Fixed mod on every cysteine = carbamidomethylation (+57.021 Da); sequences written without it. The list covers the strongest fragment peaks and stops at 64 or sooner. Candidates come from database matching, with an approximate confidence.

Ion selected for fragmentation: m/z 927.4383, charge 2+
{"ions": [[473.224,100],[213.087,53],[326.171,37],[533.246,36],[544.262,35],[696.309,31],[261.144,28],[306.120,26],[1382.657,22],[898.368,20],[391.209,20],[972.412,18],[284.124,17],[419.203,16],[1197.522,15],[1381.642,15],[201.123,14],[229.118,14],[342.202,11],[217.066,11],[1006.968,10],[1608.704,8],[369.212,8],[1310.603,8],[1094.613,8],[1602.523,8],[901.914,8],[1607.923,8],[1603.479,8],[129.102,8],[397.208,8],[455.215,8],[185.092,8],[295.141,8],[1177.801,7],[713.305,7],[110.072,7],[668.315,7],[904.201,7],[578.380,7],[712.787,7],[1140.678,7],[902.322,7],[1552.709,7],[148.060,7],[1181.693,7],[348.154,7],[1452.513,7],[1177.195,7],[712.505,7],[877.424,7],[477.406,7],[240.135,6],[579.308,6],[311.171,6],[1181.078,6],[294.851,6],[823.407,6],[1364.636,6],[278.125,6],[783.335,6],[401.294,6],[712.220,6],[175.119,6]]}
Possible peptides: {"[-17.0265]-QGHINYSDGK[+114.0429]IAPDLE": "99%"}
PTMs: cyclisation to pyroglutamate on the N-terminus and a diglycine remnant of ubiquitin on K10
Chemical formula: C80H120N22O29
Calculated mass: 1852.8592 Da
Precursor mass error: +1.6 ppm
Bonds covered: 11 of 15
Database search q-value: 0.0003
Measured neutral mass: 1852.862 Da
Order not fixed by the main ion series: Q1-H3, G9-K10, P13-D14
What each peak is:
110.072 → imm H
148.060 → y1
185.092 → int. PD-CO
201.123 → int. DL-CO
213.087 → int. PD
229.118 → int. DL
261.144 → y2
278.125 → a3
284.124 → int. APD
306.120 → b3
326.171 → int. PDL
391.209 → a4
397.208 → int. IAPD
419.203 → b4
455.215 → y4-H2O
473.224 → y4
533.246 → b5
544.262 → y5
668.315 → a6
696.309 → b6
783.335 → b7
898.368 → b8
1197.522 → b10
1310.603 → b11
1381.642 → b12

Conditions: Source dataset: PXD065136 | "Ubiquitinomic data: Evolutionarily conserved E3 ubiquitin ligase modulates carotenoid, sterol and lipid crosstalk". Source species: Phaffia rhodozyma. Sample details: strain: CBS 6938; material: cells; time: 12 h culture; extract: K-ε-GG ubiquitin remnant peptide enrichment. Peptides were generated by digestion with trypsin. Acquisition: HCD on Q Exactive HF-X.